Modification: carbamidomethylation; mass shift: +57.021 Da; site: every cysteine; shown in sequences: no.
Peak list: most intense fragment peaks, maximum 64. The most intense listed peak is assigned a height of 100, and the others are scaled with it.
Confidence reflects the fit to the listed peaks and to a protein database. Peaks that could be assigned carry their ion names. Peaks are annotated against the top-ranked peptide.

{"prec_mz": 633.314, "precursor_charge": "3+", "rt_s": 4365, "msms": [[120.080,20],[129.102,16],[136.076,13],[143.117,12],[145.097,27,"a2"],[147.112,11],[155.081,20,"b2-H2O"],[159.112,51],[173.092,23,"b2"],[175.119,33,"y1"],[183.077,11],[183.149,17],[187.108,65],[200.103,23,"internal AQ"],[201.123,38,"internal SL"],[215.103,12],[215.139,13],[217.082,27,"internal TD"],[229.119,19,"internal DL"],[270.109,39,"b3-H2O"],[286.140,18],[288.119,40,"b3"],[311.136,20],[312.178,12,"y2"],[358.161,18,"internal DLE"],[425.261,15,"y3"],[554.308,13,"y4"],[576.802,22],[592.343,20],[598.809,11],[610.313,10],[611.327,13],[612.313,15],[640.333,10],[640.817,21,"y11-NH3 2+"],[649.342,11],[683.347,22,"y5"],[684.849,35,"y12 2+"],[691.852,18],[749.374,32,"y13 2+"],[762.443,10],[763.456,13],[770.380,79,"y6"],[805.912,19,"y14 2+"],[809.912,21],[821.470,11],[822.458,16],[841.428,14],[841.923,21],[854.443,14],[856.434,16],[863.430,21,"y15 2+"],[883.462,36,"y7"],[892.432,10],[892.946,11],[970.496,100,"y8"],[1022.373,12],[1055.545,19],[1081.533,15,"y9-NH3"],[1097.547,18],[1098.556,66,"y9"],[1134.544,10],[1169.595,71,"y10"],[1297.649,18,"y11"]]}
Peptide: ATDLEAQAQSLSEELHR, confident, 99%
Share of listed intensity explained: 59%; Bonds covered: 15 of 16; Source protein: Uncharacterized protein (TGME49_313480, S8ERD7); Measured neutral mass: 1896.920 Da; Order not shown by the fragments: A1-T2

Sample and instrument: Sample from Toxoplasma gondii ME49. Sample conditions: strain: ME49; extract: in-gel tryptic digest. enzyme=trypsin. MS used: Orbitrap Eclipse.